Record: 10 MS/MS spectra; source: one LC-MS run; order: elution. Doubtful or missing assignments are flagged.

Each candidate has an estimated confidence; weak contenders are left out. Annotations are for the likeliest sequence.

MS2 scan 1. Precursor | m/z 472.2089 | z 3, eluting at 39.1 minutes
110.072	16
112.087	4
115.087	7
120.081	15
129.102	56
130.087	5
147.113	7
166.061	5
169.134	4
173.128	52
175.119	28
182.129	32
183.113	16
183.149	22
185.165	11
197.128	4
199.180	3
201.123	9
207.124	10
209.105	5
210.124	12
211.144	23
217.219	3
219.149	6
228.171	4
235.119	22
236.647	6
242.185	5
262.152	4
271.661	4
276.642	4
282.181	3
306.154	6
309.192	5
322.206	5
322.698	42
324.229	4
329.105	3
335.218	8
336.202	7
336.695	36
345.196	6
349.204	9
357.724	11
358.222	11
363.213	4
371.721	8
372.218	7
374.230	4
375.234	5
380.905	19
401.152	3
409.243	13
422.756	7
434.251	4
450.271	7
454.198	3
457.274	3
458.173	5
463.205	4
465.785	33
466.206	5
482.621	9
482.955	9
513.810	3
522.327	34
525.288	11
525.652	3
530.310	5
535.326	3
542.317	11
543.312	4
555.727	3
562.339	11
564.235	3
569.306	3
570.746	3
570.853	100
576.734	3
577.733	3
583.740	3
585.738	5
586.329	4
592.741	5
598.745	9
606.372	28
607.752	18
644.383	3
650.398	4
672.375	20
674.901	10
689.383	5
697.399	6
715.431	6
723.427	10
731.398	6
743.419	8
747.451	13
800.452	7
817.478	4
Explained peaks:
- 112.09: imm R-17
- 173.13: a2
- 175.12: y1
- 183.11: b2-18
- 201.12: b2
- 236.65: y4^2
- 262.15: y2
- 375.23: y3
- 454.20: y8-18^2
- 463.21: y8^2
- 466.21: precursor-18^3
- 555.73: y10-17^2
- 564.24: y10^2
- 569.31: y5-17
- 586.33: y5
- 598.75: y11-18^2
- 607.75: y11^2
Best candidate: SLSSDEATNPISR and a calcium ion in place of two protons (+37.947 Da), position not fixed by the fragments 75%

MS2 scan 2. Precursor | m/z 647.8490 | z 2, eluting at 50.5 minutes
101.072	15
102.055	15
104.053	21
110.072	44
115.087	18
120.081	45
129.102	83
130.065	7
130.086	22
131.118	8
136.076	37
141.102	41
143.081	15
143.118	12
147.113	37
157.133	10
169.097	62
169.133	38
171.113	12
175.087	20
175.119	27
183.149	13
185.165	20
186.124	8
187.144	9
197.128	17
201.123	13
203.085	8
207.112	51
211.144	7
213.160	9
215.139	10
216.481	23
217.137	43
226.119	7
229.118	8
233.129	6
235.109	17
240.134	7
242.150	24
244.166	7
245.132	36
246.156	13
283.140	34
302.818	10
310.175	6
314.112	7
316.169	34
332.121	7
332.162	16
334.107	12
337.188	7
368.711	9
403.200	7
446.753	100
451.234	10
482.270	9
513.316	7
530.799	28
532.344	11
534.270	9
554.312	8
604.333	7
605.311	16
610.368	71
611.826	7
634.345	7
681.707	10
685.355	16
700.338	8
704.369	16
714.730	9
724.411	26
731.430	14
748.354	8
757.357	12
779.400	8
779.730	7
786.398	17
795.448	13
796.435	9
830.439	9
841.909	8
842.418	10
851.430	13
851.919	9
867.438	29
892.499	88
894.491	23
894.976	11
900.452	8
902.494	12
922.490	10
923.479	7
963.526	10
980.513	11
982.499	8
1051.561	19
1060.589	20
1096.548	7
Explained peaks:
- 101.07: imm Q
- 120.08: imm F
- 175.12: y1
- 207.11: a2
- 235.11: b2
- 240.13: internal-APA
- 283.14: internal-PAN
- 332.16: b3
- 337.19: internal-PAPA
- 403.20: b4
- 446.75: y8^2
- 482.27: y9^2
- 513.32: y4
- 530.80: y10^2
- 604.33: y11^2
- 610.37: y5
- 724.41: y6
- 795.45: y7
- 892.50: y8
- 1060.59: y10
Best candidate: SFPAPANPPLQR 99%
PTMs: none | Matched intensity: 32% | Taxon: Mus musculus

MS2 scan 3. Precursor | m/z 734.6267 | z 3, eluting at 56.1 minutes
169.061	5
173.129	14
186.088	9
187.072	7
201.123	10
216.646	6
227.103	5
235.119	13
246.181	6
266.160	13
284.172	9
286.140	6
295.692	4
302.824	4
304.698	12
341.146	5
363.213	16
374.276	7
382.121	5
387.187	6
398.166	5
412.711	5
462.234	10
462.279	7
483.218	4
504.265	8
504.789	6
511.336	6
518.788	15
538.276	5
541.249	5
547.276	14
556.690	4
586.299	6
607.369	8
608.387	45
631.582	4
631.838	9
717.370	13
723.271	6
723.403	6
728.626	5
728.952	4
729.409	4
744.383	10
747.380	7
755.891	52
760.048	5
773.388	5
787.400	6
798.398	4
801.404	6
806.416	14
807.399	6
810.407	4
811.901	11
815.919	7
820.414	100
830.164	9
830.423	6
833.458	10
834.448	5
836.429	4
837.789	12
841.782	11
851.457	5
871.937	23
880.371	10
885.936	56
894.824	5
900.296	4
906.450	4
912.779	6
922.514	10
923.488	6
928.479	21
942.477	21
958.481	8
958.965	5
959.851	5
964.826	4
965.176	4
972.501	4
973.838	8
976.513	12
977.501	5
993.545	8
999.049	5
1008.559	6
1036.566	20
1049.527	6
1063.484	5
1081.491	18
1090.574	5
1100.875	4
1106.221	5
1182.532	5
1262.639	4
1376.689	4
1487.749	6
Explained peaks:
- 169.06: b2-17
- 186.09: b2
- 266.16: y2-18
- 284.17: y2
- 556.69: b9^2
- 728.63: precursor-18^3
- 728.95: precursor-17^3
- 837.79: b14^2
- 900.30: b7
- 959.85: b16^2
Best candidate: GQYNFDHPDAFDNDLMHK plus a calcium ion in place of two protons (+37.947 Da), site not determined 40%

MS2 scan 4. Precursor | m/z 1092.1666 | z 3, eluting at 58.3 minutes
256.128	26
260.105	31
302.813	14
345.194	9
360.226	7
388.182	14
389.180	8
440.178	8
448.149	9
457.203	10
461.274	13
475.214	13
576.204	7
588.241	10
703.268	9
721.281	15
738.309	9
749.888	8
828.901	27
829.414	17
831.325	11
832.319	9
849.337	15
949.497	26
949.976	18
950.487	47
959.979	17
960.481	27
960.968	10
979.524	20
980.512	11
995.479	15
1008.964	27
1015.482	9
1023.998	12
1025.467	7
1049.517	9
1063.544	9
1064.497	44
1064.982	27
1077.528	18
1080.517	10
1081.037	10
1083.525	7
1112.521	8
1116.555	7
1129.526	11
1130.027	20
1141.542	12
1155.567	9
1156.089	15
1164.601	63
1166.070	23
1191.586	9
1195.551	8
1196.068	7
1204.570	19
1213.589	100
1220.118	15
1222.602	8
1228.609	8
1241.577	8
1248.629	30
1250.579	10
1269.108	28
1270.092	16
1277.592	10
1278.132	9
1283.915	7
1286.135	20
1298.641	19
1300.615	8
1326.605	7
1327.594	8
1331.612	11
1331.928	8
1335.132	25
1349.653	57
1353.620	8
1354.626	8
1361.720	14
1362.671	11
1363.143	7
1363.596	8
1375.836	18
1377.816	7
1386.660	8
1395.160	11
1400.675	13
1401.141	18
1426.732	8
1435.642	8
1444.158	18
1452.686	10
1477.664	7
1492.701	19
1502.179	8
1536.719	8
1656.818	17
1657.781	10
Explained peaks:
- 256.13: b3-18
- 360.23: y3
- 388.18: b4
- 448.15: internal-NSMD
- 457.20: b5-18
- 461.27: y4
- 475.21: b5
- 588.24: b6-18
- 703.27: b7-18
- 721.28: b7
- 831.33: b8-18
- 832.32: b8-17
- 849.34: b8
- 949.50: y9
- 959.98: y19-98^2
- 960.48: y19-98^2 iso1
- 1008.96: y19^2
- 1024.00: y20-98^2
- 1064.50: y20-17^2
- 1112.52: b11-18
- 1129.53: y21^2
- 1130.03: y21^2 iso1
- 1164.60: y23-98^2
- 1204.57: y23-18^2
- 1213.59: y23^2
- 1228.61: y24-98^2
- 1269.11: y24-17^2
- 1277.59: y24^2
- 1286.14: y25-98^2
- 1326.61: y25-17^2
- 1335.13: y25^2
- 1349.65: y13
- 1395.16: y27-98^2
- 1435.64: y27-17^2
- 1444.16: y27^2
Best candidate: SSVNSMDQPALQGSSRLS[Phospho]PSTDSSSNLTNVK 60%; or SSVNSMDQPALQGSS[Phospho]RLSPSTDSSSNLTNVK 15%; or SSVNSMDQPALQGS[Phospho]SRLSPSTDSSSNLTNVK 15%
Taxon: Mus musculus

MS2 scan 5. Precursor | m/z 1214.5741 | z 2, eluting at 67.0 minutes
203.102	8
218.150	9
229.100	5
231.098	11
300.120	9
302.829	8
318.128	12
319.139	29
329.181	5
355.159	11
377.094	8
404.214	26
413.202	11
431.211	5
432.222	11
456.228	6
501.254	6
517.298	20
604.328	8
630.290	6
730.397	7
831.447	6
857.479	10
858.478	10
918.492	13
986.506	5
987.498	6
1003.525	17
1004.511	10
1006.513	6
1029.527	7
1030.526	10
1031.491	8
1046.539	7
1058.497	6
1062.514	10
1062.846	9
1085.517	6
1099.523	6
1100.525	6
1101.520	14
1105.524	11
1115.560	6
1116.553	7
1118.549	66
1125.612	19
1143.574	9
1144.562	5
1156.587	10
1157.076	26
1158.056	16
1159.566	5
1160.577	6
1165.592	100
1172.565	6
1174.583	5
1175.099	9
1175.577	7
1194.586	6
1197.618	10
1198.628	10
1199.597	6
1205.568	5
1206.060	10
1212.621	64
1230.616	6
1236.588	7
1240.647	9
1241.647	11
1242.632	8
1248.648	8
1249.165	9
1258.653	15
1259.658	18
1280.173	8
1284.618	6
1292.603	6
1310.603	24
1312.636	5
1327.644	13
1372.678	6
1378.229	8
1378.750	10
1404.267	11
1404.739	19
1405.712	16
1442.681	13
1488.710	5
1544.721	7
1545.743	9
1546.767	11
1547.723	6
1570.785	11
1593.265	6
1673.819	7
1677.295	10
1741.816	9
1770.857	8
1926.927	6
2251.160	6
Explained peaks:
- 218.15: y2
- 319.14: b3
- 329.18: y3-18
- 404.21: y4
- 432.22: b4
- 517.30: y5
- 630.29: b6-17
- 730.40: y7
- 831.45: y8
- 918.49: y9
- 986.51: b9-17
- 1003.53: b9
- 1006.51: y19-98^2
- 1029.53: y10-17
- 1046.54: y10
- 1100.53: b10-18
- 1101.52: b10-17
- 1115.56: y11-98
- 1118.55: b10
- 1165.59: precursor-98^2
- 1205.57: precursor-18^2
- 1206.06: precursor-17^2
- 1212.62: y12-98
- 1284.62: b12-98
- 1292.60: y12-18
- 1310.60: y12
- 1327.64: y13-98
- 1442.68: y14-98
- 1570.79: y15-98
- 1770.86: y17-98
- 1926.93: b18-98
Best candidate: NGFIQSLKDDPS[Phospho]QSTNVLGEAK 99%
PTMs: phosphorylation on S12 | Matched intensity: 46% | Taxon: Staphylococcus aureus

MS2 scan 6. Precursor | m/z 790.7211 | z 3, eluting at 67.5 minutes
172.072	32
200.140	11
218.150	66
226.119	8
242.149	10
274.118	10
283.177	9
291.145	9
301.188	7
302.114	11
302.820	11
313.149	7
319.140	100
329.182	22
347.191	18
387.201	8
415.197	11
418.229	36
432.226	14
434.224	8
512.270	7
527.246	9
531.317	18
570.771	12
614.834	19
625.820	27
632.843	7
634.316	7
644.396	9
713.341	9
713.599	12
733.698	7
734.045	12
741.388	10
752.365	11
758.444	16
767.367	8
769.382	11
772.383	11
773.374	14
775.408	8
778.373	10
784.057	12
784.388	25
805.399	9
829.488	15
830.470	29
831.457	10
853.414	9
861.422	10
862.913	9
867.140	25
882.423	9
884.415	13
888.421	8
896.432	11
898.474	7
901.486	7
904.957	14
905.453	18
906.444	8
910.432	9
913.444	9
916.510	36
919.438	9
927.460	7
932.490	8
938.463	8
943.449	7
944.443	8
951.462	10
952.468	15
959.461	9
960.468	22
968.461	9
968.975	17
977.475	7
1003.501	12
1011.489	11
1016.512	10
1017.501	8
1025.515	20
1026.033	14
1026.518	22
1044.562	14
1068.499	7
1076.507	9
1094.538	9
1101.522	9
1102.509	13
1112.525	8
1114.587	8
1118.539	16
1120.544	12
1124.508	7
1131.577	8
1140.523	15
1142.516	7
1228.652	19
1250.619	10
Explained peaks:
- 172.07: b2
- 200.14: y2-18
- 218.15: y2
- 242.15: internal-IQ
- 291.15: a3
- 302.11: b3-17
- 313.15: internal-PSQ
- 319.14: b3
- 329.18: y3-18
- 347.19: y3
- 415.20: b4-17
- 418.23: y4
- 432.23: b4
- 531.32: y5
- 614.83: y12^2
- 644.40: y6
- 733.70: y20^3
- 758.44: y7
- 829.49: y8
- 853.41: y16-18^2
- 916.51: y9
- 968.46: b18-17^2
- 1003.50: b9
- 1017.50: y19-18^2
- 1026.52: y19^2
- 1044.56: y10
- 1068.50: b20-17^2
- 1112.53: b21^2
- 1114.59: y11-17
- 1124.51: b10-18
- 1142.52: b10
- 1228.65: y12
Best candidate: NGFIQSLKDDPSQSANLLAEAK plus an aluminium ion in place of three protons (+23.958 Da), site not determined 90%
Taxon: Staphylococcus aureus

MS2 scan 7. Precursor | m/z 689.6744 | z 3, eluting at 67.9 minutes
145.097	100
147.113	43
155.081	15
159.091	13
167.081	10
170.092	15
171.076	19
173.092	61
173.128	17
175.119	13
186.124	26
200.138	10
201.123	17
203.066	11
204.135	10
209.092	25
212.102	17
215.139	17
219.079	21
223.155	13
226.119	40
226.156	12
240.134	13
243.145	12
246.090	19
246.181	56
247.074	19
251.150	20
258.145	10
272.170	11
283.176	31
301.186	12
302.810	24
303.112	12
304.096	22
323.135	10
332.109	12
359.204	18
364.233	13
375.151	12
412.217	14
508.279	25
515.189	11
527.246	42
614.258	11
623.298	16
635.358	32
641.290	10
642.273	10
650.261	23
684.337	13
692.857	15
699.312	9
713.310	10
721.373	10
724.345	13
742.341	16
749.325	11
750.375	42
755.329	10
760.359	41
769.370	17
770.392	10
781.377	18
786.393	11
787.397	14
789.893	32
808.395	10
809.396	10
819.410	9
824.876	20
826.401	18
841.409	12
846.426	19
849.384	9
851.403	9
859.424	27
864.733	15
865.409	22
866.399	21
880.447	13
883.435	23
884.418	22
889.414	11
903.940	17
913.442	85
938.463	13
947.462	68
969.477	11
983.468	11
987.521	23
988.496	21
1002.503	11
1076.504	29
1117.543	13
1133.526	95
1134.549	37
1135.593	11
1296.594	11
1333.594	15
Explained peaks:
- 145.10: a2
- 147.11: y1
- 155.08: b2-18
- 173.09: b2
- 246.18: y2
- 332.11: internal-SED
- 375.15: b4
- 508.28: y4
- 515.19: internal-HDFD
- 623.30: y5
- 742.34: y6-18
- 760.36: y6
- 781.38: y13-17^2
- 789.89: y13^2
- 841.41: y7-18
- 846.43: y14^2
- 859.42: y7
- 903.94: y15^2
- 938.46: y16-18^2
- 947.46: y16^2
- 987.52: y8
Best candidate: TASDLSEDLFKVHDFDVK with an M+1 precursor 99%
PTMs: none | Matched intensity: 31% | Taxon: Mus musculus

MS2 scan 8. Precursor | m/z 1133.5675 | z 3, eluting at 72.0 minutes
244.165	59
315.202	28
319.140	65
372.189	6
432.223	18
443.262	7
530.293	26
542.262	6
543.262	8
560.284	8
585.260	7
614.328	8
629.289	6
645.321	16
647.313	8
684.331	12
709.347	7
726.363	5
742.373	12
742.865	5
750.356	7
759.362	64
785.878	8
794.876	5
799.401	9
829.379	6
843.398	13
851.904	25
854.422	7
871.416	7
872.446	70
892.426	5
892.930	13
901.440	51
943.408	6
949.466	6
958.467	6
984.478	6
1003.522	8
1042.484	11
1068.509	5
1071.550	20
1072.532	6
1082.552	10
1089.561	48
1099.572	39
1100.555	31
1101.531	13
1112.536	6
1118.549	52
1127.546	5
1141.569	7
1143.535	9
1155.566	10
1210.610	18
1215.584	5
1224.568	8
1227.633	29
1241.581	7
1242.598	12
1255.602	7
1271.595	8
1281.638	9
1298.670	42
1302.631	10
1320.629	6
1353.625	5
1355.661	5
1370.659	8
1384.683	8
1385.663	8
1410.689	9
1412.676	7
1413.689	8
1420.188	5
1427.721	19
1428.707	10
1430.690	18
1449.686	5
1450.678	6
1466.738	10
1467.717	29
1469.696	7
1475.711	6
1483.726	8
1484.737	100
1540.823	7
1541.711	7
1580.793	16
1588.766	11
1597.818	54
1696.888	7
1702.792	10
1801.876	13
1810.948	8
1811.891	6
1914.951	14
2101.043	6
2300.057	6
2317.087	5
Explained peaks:
- 244.17: y2
- 315.20: y3
- 319.14: b3
- 372.19: internal-SANV
- 432.22: b4
- 443.26: y4
- 542.26: b5-18
- 543.26: b5-17
- 560.28: b5
- 585.26: internal-PSQSAN
- 614.33: y10^2
- 647.31: b6
- 726.36: y6-18
- 742.87: y13^2
- 750.36: b14-18^2
- 759.36: b14^2
- 785.88: b15-18^2
- 794.88: b15^2
- 843.40: b16-17^2
- 851.90: b16^2
- 892.43: b17-18^2
- 892.93: b17-17^2
- 901.44: b17^2
- 949.47: b18-17^2
- 1003.52: b9
- 1042.48: b20-17^2
- 1082.55: y9-17
- 1099.57: y9
- 1100.56: b10-18
- 1101.53: b10-17
- 1118.55: b10
- 1127.55: precursor-18^3
- 1141.57: b22-18^2
- 1210.61: y10-17
- 1215.58: b11
- 1227.63: y10
- 1281.64: y11-17
- 1298.67: y11
- 1302.63: b12
- 1385.66: b26^2
- 1410.69: y12-17
- 1412.68: b13-18
- 1413.69: b13-17
- 1420.19: y26^2
- 1427.72: y12
- 1430.69: b13
- 1466.74: y13-18
- 1467.72: y13-17
- 1469.70: b27-18^2
- 1475.71: y27-17^2
- 1484.74: y13
- 1580.79: y14-17
- 1588.77: b15
- 1597.82: y14
- 1696.89: y15
- 1702.79: b16
- 1801.88: b17
- 1810.95: y16
- 1914.95: b18
- 2101.04: b20
Best candidate: NGFIQSLKDDPSQSANVLGEAQKLNDWQAPK 75%

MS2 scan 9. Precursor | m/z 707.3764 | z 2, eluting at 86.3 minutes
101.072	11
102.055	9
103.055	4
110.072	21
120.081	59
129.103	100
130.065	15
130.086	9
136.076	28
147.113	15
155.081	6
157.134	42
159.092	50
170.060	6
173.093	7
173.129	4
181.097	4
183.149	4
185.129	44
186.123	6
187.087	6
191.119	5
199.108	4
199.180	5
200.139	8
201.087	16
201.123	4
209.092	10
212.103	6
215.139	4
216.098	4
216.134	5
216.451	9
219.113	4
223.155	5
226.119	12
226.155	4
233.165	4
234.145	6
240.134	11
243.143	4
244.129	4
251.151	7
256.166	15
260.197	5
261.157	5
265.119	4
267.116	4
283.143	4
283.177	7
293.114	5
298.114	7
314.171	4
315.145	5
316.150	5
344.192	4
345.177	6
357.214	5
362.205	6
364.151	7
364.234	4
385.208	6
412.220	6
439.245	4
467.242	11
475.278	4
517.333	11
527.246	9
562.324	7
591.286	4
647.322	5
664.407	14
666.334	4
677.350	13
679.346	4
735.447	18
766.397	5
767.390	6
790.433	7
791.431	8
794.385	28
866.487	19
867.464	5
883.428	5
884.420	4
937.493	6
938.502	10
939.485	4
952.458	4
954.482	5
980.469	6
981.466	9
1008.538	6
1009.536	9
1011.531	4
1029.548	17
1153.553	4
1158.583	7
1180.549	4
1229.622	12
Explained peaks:
- 102.06: imm E
- 120.08: imm F
- 129.10: y1-18
- 130.09: y1-17
- 136.08: imm Y
- 147.11: y1
- 157.13: a2
- 185.13: b2
- 256.17: b3
- 260.20: y2
- 314.17: internal-LAE
- 357.21: a4
- 364.15: internal-AEY
- 385.21: b4
- 517.33: y5
- 664.41: y6
- 735.45: y7
- 866.49: y8
- 1011.53: y9-18
- 1029.55: y9
- 1158.58: y10
- 1229.62: y11
Best candidate: ALAEYMAFGSLLK 99%
PTMs: none | Matched intensity: 45%

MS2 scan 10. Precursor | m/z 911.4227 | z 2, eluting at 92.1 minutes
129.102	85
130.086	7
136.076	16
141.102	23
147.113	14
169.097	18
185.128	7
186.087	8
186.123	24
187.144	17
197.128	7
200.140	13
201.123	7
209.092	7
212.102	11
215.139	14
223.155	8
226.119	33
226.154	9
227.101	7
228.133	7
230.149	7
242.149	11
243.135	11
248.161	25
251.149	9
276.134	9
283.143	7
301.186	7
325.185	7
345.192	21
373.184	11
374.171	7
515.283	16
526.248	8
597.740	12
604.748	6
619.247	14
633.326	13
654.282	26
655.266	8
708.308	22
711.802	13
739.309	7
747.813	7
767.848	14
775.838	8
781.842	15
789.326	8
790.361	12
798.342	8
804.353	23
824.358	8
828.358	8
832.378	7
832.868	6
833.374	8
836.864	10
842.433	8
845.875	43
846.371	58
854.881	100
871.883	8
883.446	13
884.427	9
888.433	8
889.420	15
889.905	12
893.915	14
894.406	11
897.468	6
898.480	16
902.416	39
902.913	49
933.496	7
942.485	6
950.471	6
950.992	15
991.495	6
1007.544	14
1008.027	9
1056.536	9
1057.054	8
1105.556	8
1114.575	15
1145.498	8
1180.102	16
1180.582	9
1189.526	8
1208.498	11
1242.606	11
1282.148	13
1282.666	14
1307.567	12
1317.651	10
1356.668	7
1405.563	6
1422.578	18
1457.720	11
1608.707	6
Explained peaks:
- 187.14: a2
- 197.13: b2-18
- 215.14: b2
- 242.15: y2-18
- 243.14: y2-17
- 374.17: internal-FPE
- 515.28: b5
- 633.33: y5
- 708.31: b12^2
- 775.84: y12^2
- 781.84: b13^2
- 804.35: y13^2
- 836.86: b14-18^2
- 845.88: b14^2
- 846.37: y14-17^2
- 854.88: y14^2
- 902.42: precursor-18^2
- 902.91: precursor-17^2
- 1189.53: b10
- 1208.50: y9
- 1307.57: y10
- 1405.56: y11-17
- 1422.58: y11
Best candidate: LTGKDVNFEFPEFQL with a calcium ion in place of two protons (+37.947 Da); the site is not settled 90%
Taxon: Mus musculus

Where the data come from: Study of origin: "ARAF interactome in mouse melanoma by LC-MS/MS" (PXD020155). The origin of the sample is Mus musculus. The study asks which proteins bind ARAF in NRAS-mutated mouse melanoma cells. Endogenous ARAF was immunoprecipitated from ARAF-only cells (BRAF and CRAF double knockout, 5 replicates) and from control cells with shRNA knockdown of ARAF (4 replicates). The immune complexes were compared by label-free quantitative LC-MS/MS. Recorded for this sample: strain: NRAS-mutated mouse melanoma cells; material: cultured melanoma cells; medium: HAM F-12 with 10% fetal bovine serum; extract: anti-ARAF immunoprecipitation, on-bead tryptic digest. The proteins underwent trypsin digestion. The spectra come from Q Exactive HF-X, and fragmentation was by HCD.